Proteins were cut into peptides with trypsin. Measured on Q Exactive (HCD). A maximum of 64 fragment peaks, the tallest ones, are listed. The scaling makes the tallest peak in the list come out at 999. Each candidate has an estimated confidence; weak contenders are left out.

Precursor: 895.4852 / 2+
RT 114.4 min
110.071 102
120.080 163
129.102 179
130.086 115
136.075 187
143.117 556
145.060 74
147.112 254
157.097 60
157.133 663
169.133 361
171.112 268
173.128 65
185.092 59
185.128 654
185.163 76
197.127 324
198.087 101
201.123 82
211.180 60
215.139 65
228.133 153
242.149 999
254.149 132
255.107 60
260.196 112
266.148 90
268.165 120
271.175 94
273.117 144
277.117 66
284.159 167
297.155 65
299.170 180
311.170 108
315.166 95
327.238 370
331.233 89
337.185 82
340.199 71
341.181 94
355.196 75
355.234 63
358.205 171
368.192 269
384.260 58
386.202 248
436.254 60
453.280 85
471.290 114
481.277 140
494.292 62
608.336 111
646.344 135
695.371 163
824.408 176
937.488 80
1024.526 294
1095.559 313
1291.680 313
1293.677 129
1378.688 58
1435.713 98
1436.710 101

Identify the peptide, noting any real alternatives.
#1 AIGIGSPVASLESNYALK 0.99

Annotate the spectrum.
y1-H2O 129.102, y1-NH3 130.086, imm. Y 136.075, int. IG-CO 143.117, int. GS 145.060, y1 147.112, int. SP-CO 157.097, a2 157.133, int. PV-CO 169.133, int. IG 171.112, int. SL-CO 173.128, int. SP 185.092, b2 185.128, int. PV 197.127, int. SL 201.123, int. GIG 228.133, b3 242.149, y2 260.196, int. SPV-H2O 266.148, int. PVA 268.165, int. SPV 284.159, int. GIGS 315.166, a4 327.238, y3 331.233, int. GSPV 341.181, int. IGSP 355.196, b4 355.234, b6-H2O 481.277, y4 494.292, y5 608.336, y12++ 646.344, y6 695.371, y7 824.408, y8 937.488, y9 1024.526, y10 1095.559, y12 1291.680